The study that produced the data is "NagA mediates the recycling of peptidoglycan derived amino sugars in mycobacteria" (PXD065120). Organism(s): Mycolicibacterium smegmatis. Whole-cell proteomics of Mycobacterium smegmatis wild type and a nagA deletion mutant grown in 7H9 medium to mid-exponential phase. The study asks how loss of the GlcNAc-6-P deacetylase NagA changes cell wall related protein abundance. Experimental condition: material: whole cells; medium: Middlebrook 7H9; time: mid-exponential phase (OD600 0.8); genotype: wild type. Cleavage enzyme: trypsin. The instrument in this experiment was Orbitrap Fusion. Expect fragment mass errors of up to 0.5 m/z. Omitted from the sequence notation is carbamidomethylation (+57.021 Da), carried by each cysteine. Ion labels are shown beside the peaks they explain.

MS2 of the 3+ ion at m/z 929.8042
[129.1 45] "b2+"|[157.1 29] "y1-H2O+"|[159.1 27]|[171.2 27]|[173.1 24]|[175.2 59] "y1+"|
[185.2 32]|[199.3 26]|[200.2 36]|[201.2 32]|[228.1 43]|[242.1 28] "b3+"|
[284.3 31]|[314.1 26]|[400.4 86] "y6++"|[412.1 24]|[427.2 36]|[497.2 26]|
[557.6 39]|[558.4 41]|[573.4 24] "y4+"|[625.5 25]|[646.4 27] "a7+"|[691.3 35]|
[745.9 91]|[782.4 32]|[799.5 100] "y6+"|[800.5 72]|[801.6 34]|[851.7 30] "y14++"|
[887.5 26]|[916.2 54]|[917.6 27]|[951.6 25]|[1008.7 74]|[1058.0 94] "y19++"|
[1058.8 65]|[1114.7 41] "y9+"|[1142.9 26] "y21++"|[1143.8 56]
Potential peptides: {"AGLDM(+15.99)GIVNAGALVPYDSIDPELRER": "probable"}
Chemical formula: C120H195N33O41S
Precursor error: -0.0 ppm
Backbone bonds with an ion: 9 of 25
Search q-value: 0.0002
Order not fixed by the main ion series: A1-G2, D4-M5, G6-I7, V8-A12, L13-D17, S18-D20, P21-E22, L23-E25